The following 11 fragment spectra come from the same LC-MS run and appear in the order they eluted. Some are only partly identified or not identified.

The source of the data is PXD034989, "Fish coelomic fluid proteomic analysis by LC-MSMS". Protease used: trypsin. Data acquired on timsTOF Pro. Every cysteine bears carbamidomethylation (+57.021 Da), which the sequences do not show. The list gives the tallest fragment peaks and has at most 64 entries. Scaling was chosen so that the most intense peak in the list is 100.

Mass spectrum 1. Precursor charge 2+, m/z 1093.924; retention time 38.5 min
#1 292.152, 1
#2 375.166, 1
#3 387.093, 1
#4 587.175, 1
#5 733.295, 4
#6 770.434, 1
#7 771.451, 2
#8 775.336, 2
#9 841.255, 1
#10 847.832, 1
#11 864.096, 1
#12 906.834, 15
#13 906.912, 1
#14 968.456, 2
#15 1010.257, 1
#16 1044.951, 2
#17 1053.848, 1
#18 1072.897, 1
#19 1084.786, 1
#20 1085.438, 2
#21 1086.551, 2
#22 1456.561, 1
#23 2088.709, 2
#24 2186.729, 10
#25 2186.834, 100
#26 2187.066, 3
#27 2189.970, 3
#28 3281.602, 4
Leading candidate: TCIPASYQCDEEPDCADR
How sure: toss-up
Labelled peaks:
#1 292.152, 1 = ?
#2 375.166, 1 = b_3+
#3 387.093, 1 = ?
#4 587.175, 1 = ?
#5 733.295, 4 = y_6+
#6 770.434, 1 = ?
#7 771.451, 2 = ?
#8 775.336, 2 = b_7-H2O+
#9 841.255, 1 = ?
#10 847.832, 1 = ?
#11 864.096, 1 = ?
#12 906.834, 15 = y_15++
#13 906.912, 1 = ?
#14 968.456, 2 = ?
#15 1010.257, 1 = ?
#16 1044.951, 2 = ?
#17 1053.848, 1 = ?
#18 1072.897, 1 = ?
#19 1084.786, 1 = ?
#20 1085.438, 2 = ?
#21 1086.551, 2 = ?
#22 1456.561, 1 = ?
#23 2088.709, 2 = ?
#24 2186.729, 10 = ?
#25 2186.834, 100 = prec+
#26 2187.066, 3 = ?
#27 2189.970, 3 = ?
#28 3281.602, 4 = ?

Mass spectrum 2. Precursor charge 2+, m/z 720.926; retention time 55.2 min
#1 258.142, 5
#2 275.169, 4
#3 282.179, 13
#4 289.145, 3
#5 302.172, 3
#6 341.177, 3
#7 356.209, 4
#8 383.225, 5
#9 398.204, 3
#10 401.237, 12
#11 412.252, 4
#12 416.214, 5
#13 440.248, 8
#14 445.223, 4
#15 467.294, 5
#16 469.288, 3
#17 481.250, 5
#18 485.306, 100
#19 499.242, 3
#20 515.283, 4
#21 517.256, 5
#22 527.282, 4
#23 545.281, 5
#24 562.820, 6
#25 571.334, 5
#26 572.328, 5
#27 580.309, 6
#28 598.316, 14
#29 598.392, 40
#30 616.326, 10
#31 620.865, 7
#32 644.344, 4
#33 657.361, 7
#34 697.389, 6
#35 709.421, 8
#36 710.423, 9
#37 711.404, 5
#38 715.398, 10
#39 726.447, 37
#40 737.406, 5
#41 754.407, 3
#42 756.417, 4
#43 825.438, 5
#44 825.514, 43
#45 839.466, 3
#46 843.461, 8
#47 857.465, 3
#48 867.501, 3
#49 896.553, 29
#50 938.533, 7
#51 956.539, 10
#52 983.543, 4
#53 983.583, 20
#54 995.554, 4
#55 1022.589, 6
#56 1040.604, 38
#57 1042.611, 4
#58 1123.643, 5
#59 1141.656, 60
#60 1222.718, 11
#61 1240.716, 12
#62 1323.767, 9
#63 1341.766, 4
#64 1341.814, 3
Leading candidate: VTVTGSAVQLPIQK
How sure: near certain
Labelled peaks:
#1 258.142, 5 = y_2-NH3+
#2 275.169, 4 = y_2+
#3 282.179, 13 = b_3-H2O+
#4 289.145, 3 = ?
#5 302.172, 3 = internal TVT
#6 341.177, 3 = ?
#7 356.209, 4 = ?
#8 383.225, 5 = b_4-H2O+
#9 398.204, 3 = ?
#10 401.237, 12 = b_4+
#11 412.252, 4 = internal AVQL
#12 416.214, 5 = ?
#13 440.248, 8 = b_5-H2O+
#14 445.223, 4 = ?
#15 467.294, 5 = y_4-H2O+
#16 469.288, 3 = ?
#17 481.250, 5 = ?
#18 485.306, 100 = y_4+
#19 499.242, 3 = ?
#20 515.283, 4 = ?
#21 517.256, 5 = ?
#22 527.282, 4 = b_6-H2O+
#23 545.281, 5 = ?
#24 562.820, 6 = y_11-NH3++
#25 571.334, 5 = y_11++
#26 572.328, 5 = ?
#27 580.309, 6 = ?
#28 598.316, 14 = b_7-H2O+
#29 598.392, 40 = y_5+
#30 616.326, 10 = b_7+
#31 620.865, 7 = y_12++
#32 644.344, 4 = ?
#33 657.361, 7 = ?
#34 697.389, 6 = b_8-H2O+
#35 709.421, 8 = y_6-NH3+
#36 710.423, 9 = ?
#37 711.404, 5 = ?
#38 715.398, 10 = b_8+
#39 726.447, 37 = y_6+
#40 737.406, 5 = ?
#41 754.407, 3 = ?
#42 756.417, 4 = ?
#43 825.438, 5 = b_9-H2O+
#44 825.514, 43 = y_7+
#45 839.466, 3 = ?
#46 843.461, 8 = b_9+
#47 857.465, 3 = ?
#48 867.501, 3 = ?
#49 896.553, 29 = y_8+
#50 938.533, 7 = b_10-H2O+
#51 956.539, 10 = b_10+
#52 983.543, 4 = ?
#53 983.583, 20 = y_9+
#54 995.554, 4 = ?
#55 1022.589, 6 = y_10-H2O+
#56 1040.604, 38 = y_10+
#57 1042.611, 4 = ?
#58 1123.643, 5 = y_11-H2O+
#59 1141.656, 60 = y_11+
#60 1222.718, 11 = y_12-H2O+
#61 1240.716, 12 = y_12+
#62 1323.767, 9 = y_13-H2O+
#63 1341.766, 4 = y_13+
#64 1341.814, 3 = ?

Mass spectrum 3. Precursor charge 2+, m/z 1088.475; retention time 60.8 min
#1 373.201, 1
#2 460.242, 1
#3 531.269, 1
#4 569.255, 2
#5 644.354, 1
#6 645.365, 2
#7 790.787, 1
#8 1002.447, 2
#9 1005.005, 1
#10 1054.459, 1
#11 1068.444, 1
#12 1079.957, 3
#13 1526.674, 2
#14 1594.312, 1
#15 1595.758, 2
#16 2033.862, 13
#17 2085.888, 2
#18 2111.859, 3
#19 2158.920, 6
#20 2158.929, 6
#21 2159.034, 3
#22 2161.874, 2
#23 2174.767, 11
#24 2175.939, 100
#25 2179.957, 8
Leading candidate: AAPAEEEMDECEAVLASEPK
How sure: very likely
Labelled peaks:
#1 373.201, 1 = y_3+
#2 460.242, 1 = y_4+
#3 531.269, 1 = y_5+
#4 569.255, 2 = b_6+
#5 644.354, 1 = y_6+
#6 645.365, 2 = ?
#7 790.787, 1 = ?
#8 1002.447, 2 = ?
#9 1005.005, 1 = ?
#10 1054.459, 1 = ?
#11 1068.444, 1 = ?
#12 1079.957, 3 = prec-NH3++
#13 1526.674, 2 = ?
#14 1594.312, 1 = ?
#15 1595.758, 2 = ?
#16 2033.862, 13 = y_18+
#17 2085.888, 2 = ?
#18 2111.859, 3 = ?
#19 2158.920, 6 = ?
#20 2158.929, 6 = ?
#21 2159.034, 3 = ?
#22 2161.874, 2 = ?
#23 2174.767, 11 = ?
#24 2175.939, 100 = prec+
#25 2179.957, 8 = ?

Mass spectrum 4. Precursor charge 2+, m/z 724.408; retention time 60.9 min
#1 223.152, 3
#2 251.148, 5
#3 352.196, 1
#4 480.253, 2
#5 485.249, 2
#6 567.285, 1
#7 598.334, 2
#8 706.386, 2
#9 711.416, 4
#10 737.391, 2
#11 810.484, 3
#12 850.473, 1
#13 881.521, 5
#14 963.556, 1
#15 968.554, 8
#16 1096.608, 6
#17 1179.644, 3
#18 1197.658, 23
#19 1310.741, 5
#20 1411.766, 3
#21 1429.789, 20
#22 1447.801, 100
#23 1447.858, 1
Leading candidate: HLTQSAVLLFYR
How sure: near certain
Labelled peaks:
#1 223.152, 3 = a_2+
#2 251.148, 5 = b_2+
#3 352.196, 1 = b_3+
#4 480.253, 2 = b_4+
#5 485.249, 2 = y_3+
#6 567.285, 1 = b_5+
#7 598.334, 2 = y_4+
#8 706.386, 2 = ?
#9 711.416, 4 = y_5+
#10 737.391, 2 = b_7+
#11 810.484, 3 = y_6+
#12 850.473, 1 = b_8+
#13 881.521, 5 = y_7+
#14 963.556, 1 = b_9+
#15 968.554, 8 = y_8+
#16 1096.608, 6 = y_9+
#17 1179.644, 3 = y_10-H2O+
#18 1197.658, 23 = y_10+
#19 1310.741, 5 = y_11+
#20 1411.766, 3 = ?
#21 1429.789, 20 = ?
#22 1447.801, 100 = prec+
#23 1447.858, 1 = ?

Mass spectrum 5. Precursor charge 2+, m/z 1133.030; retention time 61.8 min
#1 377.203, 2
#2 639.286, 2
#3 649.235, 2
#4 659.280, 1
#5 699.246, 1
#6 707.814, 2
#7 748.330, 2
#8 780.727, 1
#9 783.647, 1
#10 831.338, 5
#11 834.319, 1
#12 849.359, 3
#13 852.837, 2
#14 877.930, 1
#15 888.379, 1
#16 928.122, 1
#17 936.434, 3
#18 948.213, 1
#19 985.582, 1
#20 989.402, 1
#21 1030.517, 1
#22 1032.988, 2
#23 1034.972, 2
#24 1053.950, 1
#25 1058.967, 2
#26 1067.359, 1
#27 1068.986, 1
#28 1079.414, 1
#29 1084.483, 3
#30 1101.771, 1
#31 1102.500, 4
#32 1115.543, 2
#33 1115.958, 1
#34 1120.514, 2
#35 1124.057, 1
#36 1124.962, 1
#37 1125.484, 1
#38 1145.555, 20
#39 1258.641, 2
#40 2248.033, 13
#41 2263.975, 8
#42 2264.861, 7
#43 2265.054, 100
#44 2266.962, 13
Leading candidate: SICQCVTGTIPLNNACVETK
How sure: very likely
Labelled peaks:
#1 377.203, 2 = y_3+
#2 639.286, 2 = ?
#3 649.235, 2 = b_5+
#4 659.280, 1 = ?
#5 699.246, 1 = ?
#6 707.814, 2 = ?
#7 748.330, 2 = ?
#8 780.727, 1 = ?
#9 783.647, 1 = ?
#10 831.338, 5 = b_7-H2O+
#11 834.319, 1 = ?
#12 849.359, 3 = b_7+
#13 852.837, 2 = ?
#14 877.930, 1 = ?
#15 888.379, 1 = b_8-H2O+
#16 928.122, 1 = ?
#17 936.434, 3 = ?
#18 948.213, 1 = ?
#19 985.582, 1 = ?
#20 989.402, 1 = b_9-H2O+
#21 1030.517, 1 = y_9-H2O+
#22 1032.988, 2 = y_18++
#23 1034.972, 2 = ?
#24 1053.950, 1 = ?
#25 1058.967, 2 = ?
#26 1067.359, 1 = ?
#27 1068.986, 1 = ?
#28 1079.414, 1 = ?
#29 1084.483, 3 = ?
#30 1101.771, 1 = ?
#31 1102.500, 4 = b_10-H2O+
#32 1115.543, 2 = ?
#33 1115.958, 1 = ?
#34 1120.514, 2 = b_10+
#35 1124.057, 1 = ?
#36 1124.962, 1 = ?
#37 1125.484, 1 = ?
#38 1145.555, 20 = y_10+
#39 1258.641, 2 = y_11+
#40 2248.033, 13 = ?
#41 2263.975, 8 = ?
#42 2264.861, 7 = ?
#43 2265.054, 100 = prec+
#44 2266.962, 13 = ?

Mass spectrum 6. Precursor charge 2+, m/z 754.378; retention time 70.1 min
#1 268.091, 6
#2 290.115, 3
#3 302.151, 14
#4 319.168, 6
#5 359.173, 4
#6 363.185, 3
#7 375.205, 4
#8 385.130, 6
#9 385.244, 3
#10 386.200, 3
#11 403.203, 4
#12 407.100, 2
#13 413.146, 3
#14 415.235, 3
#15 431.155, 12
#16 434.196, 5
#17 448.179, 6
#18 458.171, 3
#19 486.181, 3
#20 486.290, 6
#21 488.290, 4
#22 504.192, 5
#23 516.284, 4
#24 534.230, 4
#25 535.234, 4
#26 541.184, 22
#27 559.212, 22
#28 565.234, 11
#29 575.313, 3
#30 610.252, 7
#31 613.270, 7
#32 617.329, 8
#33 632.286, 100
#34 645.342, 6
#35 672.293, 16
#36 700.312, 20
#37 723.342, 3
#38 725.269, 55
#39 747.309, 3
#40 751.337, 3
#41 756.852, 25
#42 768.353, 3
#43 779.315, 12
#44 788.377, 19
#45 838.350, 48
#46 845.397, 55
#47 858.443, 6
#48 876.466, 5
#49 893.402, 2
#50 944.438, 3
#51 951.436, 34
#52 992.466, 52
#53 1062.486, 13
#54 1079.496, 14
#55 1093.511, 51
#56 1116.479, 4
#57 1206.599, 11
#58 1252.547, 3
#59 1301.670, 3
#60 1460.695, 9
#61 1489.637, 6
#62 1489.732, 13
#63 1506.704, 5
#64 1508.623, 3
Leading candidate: GMLLTFGGVPGDSEK
How sure: near certain
Labelled peaks:
#1 268.091, 6 = ?
#2 290.115, 3 = ?
#3 302.151, 14 = b_3+
#4 319.168, 6 = ?
#5 359.173, 4 = ?
#6 363.185, 3 = y_3+
#7 375.205, 4 = ?
#8 385.130, 6 = ?
#9 385.244, 3 = ?
#10 386.200, 3 = ?
#11 403.203, 4 = ?
#12 407.100, 2 = ?
#13 413.146, 3 = ?
#14 415.235, 3 = b_4+
#15 431.155, 12 = ?
#16 434.196, 5 = ?
#17 448.179, 6 = ?
#18 458.171, 3 = ?
#19 486.181, 3 = internal PGDSE
#20 486.290, 6 = ?
#21 488.290, 4 = a_5+
#22 504.192, 5 = ?
#23 516.284, 4 = b_5+
#24 534.230, 4 = ?
#25 535.234, 4 = y_5+
#26 541.184, 22 = ?
#27 559.212, 22 = ?
#28 565.234, 11 = ?
#29 575.313, 3 = ?
#30 610.252, 7 = ?
#31 613.270, 7 = ?
#32 617.329, 8 = ?
#33 632.286, 100 = y_6+
#34 645.342, 6 = b_6-H2O+
#35 672.293, 16 = ?
#36 700.312, 20 = ?
#37 723.342, 3 = ?
#38 725.269, 55 = ?
#39 747.309, 3 = ?
#40 751.337, 3 = ?
#41 756.852, 25 = ?
#42 768.353, 3 = ?
#43 779.315, 12 = ?
#44 788.377, 19 = y_8+
#45 838.350, 48 = ?
#46 845.397, 55 = y_9+
#47 858.443, 6 = b_9-H2O+
#48 876.466, 5 = b_9+
#49 893.402, 2 = ?
#50 944.438, 3 = ?
#51 951.436, 34 = ?
#52 992.466, 52 = y_10+
#53 1062.486, 13 = ?
#54 1079.496, 14 = ?
#55 1093.511, 51 = y_11+
#56 1116.479, 4 = ?
#57 1206.599, 11 = y_12+
#58 1252.547, 3 = ?
#59 1301.670, 3 = y_13-H2O+
#60 1460.695, 9 = ?
#61 1489.637, 6 = ?
#62 1489.732, 13 = ?
#63 1506.704, 5 = ?
#64 1508.623, 3 = ?

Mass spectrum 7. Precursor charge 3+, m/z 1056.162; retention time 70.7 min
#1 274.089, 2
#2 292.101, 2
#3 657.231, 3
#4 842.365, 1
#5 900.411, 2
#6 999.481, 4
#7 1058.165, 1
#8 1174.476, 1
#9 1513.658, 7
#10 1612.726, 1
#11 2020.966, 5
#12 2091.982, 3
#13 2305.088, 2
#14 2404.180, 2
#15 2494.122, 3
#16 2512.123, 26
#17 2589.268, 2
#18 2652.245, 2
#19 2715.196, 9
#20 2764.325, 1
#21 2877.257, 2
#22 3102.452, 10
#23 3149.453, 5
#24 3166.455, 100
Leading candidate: GPM(+15.99)M(+15.99)EGQQYELQCDVHNVAPVQYLTVK
How sure: toss-up
Labelled peaks:
#1 274.089, 2 = ?
#2 292.101, 2 = ?
#3 657.231, 3 = ?
#4 842.365, 1 = ?
#5 900.411, 2 = ?
#6 999.481, 4 = ?
#7 1058.165, 1 = ?
#8 1174.476, 1 = ?
#9 1513.658, 7 = ?
#10 1612.726, 1 = ?
#11 2020.966, 5 = ?
#12 2091.982, 3 = ?
#13 2305.088, 2 = ?
#14 2404.180, 2 = y_20+
#15 2494.122, 3 = ?
#16 2512.123, 26 = ?
#17 2589.268, 2 = y_22+
#18 2652.245, 2 = ?
#19 2715.196, 9 = ?
#20 2764.325, 1 = ?
#21 2877.257, 2 = ?
#22 3102.452, 10 = ?
#23 3149.453, 5 = ?
#24 3166.455, 100 = prec+

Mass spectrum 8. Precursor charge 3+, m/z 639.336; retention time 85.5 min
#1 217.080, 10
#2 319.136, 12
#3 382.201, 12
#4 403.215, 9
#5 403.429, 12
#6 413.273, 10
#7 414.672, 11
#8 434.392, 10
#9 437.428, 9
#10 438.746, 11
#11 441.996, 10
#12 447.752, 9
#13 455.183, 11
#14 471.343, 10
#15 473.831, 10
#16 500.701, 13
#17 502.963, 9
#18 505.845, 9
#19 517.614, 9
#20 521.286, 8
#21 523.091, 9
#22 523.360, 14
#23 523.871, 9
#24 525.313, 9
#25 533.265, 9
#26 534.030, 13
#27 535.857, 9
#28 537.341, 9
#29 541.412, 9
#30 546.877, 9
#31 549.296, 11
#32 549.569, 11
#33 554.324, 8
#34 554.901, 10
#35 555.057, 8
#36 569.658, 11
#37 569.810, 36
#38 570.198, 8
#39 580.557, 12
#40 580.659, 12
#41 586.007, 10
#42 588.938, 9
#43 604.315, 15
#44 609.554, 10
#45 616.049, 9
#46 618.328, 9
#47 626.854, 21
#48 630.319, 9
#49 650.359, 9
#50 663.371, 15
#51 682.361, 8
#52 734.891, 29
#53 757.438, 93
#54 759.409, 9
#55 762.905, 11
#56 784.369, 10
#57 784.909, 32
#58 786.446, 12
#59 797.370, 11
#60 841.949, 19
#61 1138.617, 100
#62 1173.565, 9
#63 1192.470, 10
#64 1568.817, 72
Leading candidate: SFLTSELPFHPLMQIR
How sure: very likely
Labelled peaks:
#1 217.080, 10 = ?
#2 319.136, 12 = ?
#3 382.201, 12 = ?
#4 403.215, 9 = ?
#5 403.429, 12 = ?
#6 413.273, 10 = ?
#7 414.672, 11 = ?
#8 434.392, 10 = ?
#9 437.428, 9 = ?
#10 438.746, 11 = ?
#11 441.996, 10 = ?
#12 447.752, 9 = y_7++
#13 455.183, 11 = ?
#14 471.343, 10 = ?
#15 473.831, 10 = ?
#16 500.701, 13 = ?
#17 502.963, 9 = ?
#18 505.845, 9 = ?
#19 517.614, 9 = ?
#20 521.286, 8 = y_8++
#21 523.091, 9 = ?
#22 523.360, 14 = ?
#23 523.871, 9 = ?
#24 525.313, 9 = ?
#25 533.265, 9 = ?
#26 534.030, 13 = ?
#27 535.857, 9 = ?
#28 537.341, 9 = ?
#29 541.412, 9 = ?
#30 546.877, 9 = ?
#31 549.296, 11 = ?
#32 549.569, 11 = ?
#33 554.324, 8 = ?
#34 554.901, 10 = ?
#35 555.057, 8 = ?
#36 569.658, 11 = ?
#37 569.810, 36 = y_9++
#38 570.198, 8 = ?
#39 580.557, 12 = ?
#40 580.659, 12 = ?
#41 586.007, 10 = ?
#42 588.938, 9 = ?
#43 604.315, 15 = ?
#44 609.554, 10 = ?
#45 616.049, 9 = ?
#46 618.328, 9 = ?
#47 626.854, 21 = ?
#48 630.319, 9 = ?
#49 650.359, 9 = ?
#50 663.371, 15 = ?
#51 682.361, 8 = y_11-NH3++
#52 734.891, 29 = ?
#53 757.438, 93 = y_6+
#54 759.409, 9 = ?
#55 762.905, 11 = ?
#56 784.369, 10 = ?
#57 784.909, 32 = y_13++
#58 786.446, 12 = ?
#59 797.370, 11 = ?
#60 841.949, 19 = ?
#61 1138.617, 100 = y_9+
#62 1173.565, 9 = ?
#63 1192.470, 10 = ?
#64 1568.817, 72 = y_13+

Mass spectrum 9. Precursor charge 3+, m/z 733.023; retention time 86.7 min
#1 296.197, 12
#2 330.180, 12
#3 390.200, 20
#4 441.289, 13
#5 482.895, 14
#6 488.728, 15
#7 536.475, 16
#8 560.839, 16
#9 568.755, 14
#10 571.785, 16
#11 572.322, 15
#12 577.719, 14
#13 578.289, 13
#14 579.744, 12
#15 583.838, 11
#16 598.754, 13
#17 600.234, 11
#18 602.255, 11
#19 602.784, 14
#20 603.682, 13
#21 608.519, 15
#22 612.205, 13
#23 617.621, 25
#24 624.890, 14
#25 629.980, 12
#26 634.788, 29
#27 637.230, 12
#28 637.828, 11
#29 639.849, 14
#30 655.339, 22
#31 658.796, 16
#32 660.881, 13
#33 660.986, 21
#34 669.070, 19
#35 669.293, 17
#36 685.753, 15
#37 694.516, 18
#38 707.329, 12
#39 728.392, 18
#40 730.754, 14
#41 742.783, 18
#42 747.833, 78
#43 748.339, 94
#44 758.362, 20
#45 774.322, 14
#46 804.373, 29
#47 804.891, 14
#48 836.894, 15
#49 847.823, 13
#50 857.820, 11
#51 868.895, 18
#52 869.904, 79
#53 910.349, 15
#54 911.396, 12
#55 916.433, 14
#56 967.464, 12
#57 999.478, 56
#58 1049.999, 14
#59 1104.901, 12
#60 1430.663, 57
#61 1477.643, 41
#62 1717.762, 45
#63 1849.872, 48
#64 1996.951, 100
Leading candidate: VTFLELPEFFDHGSM(+15.99)INGK
How sure: very likely
Labelled peaks:
#1 296.197, 12 = ?
#2 330.180, 12 = b_3-H2O+
#3 390.200, 20 = internal FLE
#4 441.289, 13 = ?
#5 482.895, 14 = ?
#6 488.728, 15 = ?
#7 536.475, 16 = ?
#8 560.839, 16 = ?
#9 568.755, 14 = ?
#10 571.785, 16 = ?
#11 572.322, 15 = ?
#12 577.719, 14 = ?
#13 578.289, 13 = y_5+
#14 579.744, 12 = ?
#15 583.838, 11 = ?
#16 598.754, 13 = ?
#17 600.234, 11 = ?
#18 602.255, 11 = ?
#19 602.784, 14 = y_11-CH4SO++
#20 603.682, 13 = ?
#21 608.519, 15 = ?
#22 612.205, 13 = ?
#23 617.621, 25 = ?
#24 624.890, 14 = ?
#25 629.980, 12 = ?
#26 634.788, 29 = y_11++
#27 637.230, 12 = ?
#28 637.828, 11 = ?
#29 639.849, 14 = ?
#30 655.339, 22 = ?
#31 658.796, 16 = ?
#32 660.881, 13 = ?
#33 660.986, 21 = ?
#34 669.070, 19 = ?
#35 669.293, 17 = ?
#36 685.753, 15 = ?
#37 694.516, 18 = ?
#38 707.329, 12 = ?
#39 728.392, 18 = ?
#40 730.754, 14 = ?
#41 742.783, 18 = ?
#42 747.833, 78 = y_13++
#43 748.339, 94 = y_13++ 13C
#44 758.362, 20 = ?
#45 774.322, 14 = ?
#46 804.373, 29 = y_14++
#47 804.891, 14 = ?
#48 836.894, 15 = y_15-CH4SO++
#49 847.823, 13 = ?
#50 857.820, 11 = ?
#51 868.895, 18 = y_15++
#52 869.904, 79 = ?
#53 910.349, 15 = ?
#54 911.396, 12 = ?
#55 916.433, 14 = y_16-H2O++
#56 967.464, 12 = ?
#57 999.478, 56 = ?
#58 1049.999, 14 = ?
#59 1104.901, 12 = ?
#60 1430.663, 57 = y_13-CH4SO+
#61 1477.643, 41 = y_13-NH3+
#62 1717.762, 45 = ?
#63 1849.872, 48 = y_16+
#64 1996.951, 100 = y_17+

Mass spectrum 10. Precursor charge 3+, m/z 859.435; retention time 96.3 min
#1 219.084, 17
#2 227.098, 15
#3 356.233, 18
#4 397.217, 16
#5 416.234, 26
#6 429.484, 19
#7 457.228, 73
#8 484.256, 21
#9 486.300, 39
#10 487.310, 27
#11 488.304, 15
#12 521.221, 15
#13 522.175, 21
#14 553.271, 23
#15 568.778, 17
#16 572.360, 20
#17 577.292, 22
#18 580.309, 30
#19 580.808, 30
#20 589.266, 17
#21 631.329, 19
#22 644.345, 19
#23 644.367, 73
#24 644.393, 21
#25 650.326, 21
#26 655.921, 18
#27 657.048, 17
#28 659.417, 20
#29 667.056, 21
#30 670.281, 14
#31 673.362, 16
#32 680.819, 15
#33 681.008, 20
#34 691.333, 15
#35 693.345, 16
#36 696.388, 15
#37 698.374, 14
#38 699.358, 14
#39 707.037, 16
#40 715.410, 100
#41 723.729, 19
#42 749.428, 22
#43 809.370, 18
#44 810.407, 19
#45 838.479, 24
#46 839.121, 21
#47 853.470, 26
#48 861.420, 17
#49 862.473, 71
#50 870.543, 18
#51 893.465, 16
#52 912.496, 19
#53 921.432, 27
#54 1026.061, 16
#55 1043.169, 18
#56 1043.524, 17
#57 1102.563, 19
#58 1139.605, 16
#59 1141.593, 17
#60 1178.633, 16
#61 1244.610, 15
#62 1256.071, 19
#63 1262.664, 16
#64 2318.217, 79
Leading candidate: DELVYTFALTYTPEAFAGTPITR
How sure: very likely
Labelled peaks:
#1 219.084, 17 = ?
#2 227.098, 15 = ?
#3 356.233, 18 = ?
#4 397.217, 16 = ?
#5 416.234, 26 = ?
#6 429.484, 19 = ?
#7 457.228, 73 = b_4+
#8 484.256, 21 = ?
#9 486.300, 39 = y_4+
#10 487.310, 27 = ?
#11 488.304, 15 = ?
#12 521.221, 15 = ?
#13 522.175, 21 = ?
#14 553.271, 23 = ?
#15 568.778, 17 = ?
#16 572.360, 20 = ?
#17 577.292, 22 = ?
#18 580.309, 30 = y_11++
#19 580.808, 30 = y_11++ 13C
#20 589.266, 17 = ?
#21 631.329, 19 = ?
#22 644.345, 19 = ?
#23 644.367, 73 = y_6+
#24 644.393, 21 = ?
#25 650.326, 21 = ?
#26 655.921, 18 = ?
#27 657.048, 17 = ?
#28 659.417, 20 = ?
#29 667.056, 21 = ?
#30 670.281, 14 = ?
#31 673.362, 16 = ?
#32 680.819, 15 = ?
#33 681.008, 20 = ?
#34 691.333, 15 = ?
#35 693.345, 16 = ?
#36 696.388, 15 = ?
#37 698.374, 14 = y_7-NH3+
#38 699.358, 14 = ?
#39 707.037, 16 = ?
#40 715.410, 100 = y_7+
#41 723.729, 19 = ?
#42 749.428, 22 = ?
#43 809.370, 18 = ?
#44 810.407, 19 = ?
#45 838.479, 24 = ?
#46 839.121, 21 = ?
#47 853.470, 26 = ?
#48 861.420, 17 = ?
#49 862.473, 71 = y_8+
#50 870.543, 18 = ?
#51 893.465, 16 = ?
#52 912.496, 19 = ?
#53 921.432, 27 = b_8-H2O+
#54 1026.061, 16 = ?
#55 1043.169, 18 = ?
#56 1043.524, 17 = ?
#57 1102.563, 19 = ?
#58 1139.605, 16 = ?
#59 1141.593, 17 = y_11-H2O+
#60 1178.633, 16 = ?
#61 1244.610, 15 = ?
#62 1256.071, 19 = ?
#63 1262.664, 16 = ?
#64 2318.217, 79 = ?

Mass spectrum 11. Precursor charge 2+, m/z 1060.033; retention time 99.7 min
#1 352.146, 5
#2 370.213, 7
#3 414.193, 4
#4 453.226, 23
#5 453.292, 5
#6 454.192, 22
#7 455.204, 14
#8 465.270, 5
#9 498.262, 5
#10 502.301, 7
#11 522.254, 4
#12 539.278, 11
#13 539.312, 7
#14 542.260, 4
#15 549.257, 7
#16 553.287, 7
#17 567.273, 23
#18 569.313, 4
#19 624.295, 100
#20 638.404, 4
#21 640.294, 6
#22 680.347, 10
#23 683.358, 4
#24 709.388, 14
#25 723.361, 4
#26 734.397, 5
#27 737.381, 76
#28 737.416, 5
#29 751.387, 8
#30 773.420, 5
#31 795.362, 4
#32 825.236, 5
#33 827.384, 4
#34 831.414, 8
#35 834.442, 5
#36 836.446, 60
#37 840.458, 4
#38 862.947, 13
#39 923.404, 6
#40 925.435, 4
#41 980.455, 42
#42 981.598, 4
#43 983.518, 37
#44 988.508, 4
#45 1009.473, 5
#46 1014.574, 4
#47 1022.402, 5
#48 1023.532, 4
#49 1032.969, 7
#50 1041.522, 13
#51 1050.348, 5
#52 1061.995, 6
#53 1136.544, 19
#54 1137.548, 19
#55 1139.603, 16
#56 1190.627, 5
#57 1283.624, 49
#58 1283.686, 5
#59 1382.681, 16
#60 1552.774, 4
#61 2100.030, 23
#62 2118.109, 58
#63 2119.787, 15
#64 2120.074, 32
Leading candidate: (-17.03)-QVDAGLGLVFGVNDAGAVFMR
How sure: near certain
Labelled peaks:
#1 352.146, 5 = ?
#2 370.213, 7 = ?
#3 414.193, 4 = ?
#4 453.226, 23 = y_3+
#5 453.292, 5 = ?
#6 454.192, 22 = b_5+
#7 455.204, 14 = ?
#8 465.270, 5 = ?
#9 498.262, 5 = ?
#10 502.301, 7 = ?
#11 522.254, 4 = ?
#12 539.278, 11 = a_6+
#13 539.312, 7 = ?
#14 542.260, 4 = ?
#15 549.257, 7 = b_6-H2O+
#16 553.287, 7 = ?
#17 567.273, 23 = b_6+
#18 569.313, 4 = ?
#19 624.295, 100 = b_7+
#20 638.404, 4 = ?
#21 640.294, 6 = ?
#22 680.347, 10 = y_6+
#23 683.358, 4 = ?
#24 709.388, 14 = a_8+
#25 723.361, 4 = ?
#26 734.397, 5 = ?
#27 737.381, 76 = b_8+
#28 737.416, 5 = ?
#29 751.387, 8 = y_7+
#30 773.420, 5 = ?
#31 795.362, 4 = ?
#32 825.236, 5 = ?
#33 827.384, 4 = ?
#34 831.414, 8 = ?
#35 834.442, 5 = ?
#36 836.446, 60 = b_9+
#37 840.458, 4 = ?
#38 862.947, 13 = ?
#39 923.404, 6 = ?
#40 925.435, 4 = ?
#41 980.455, 42 = y_9+
#42 981.598, 4 = ?
#43 983.518, 37 = b_10+
#44 988.508, 4 = ?
#45 1009.473, 5 = ?
#46 1014.574, 4 = ?
#47 1022.402, 5 = ?
#48 1023.532, 4 = ?
#49 1032.969, 7 = ?
#50 1041.522, 13 = ?
#51 1050.348, 5 = ?
#52 1061.995, 6 = ?
#53 1136.544, 19 = y_11+
#54 1137.548, 19 = y_11+ 13C
#55 1139.603, 16 = b_12+
#56 1190.627, 5 = ?
#57 1283.624, 49 = y_12+
#58 1283.686, 5 = ?
#59 1382.681, 16 = y_13+
#60 1552.774, 4 = y_15+
#61 2100.030, 23 = ?
#62 2118.109, 58 = ?
#63 2119.787, 15 = ?
#64 2120.074, 32 = ?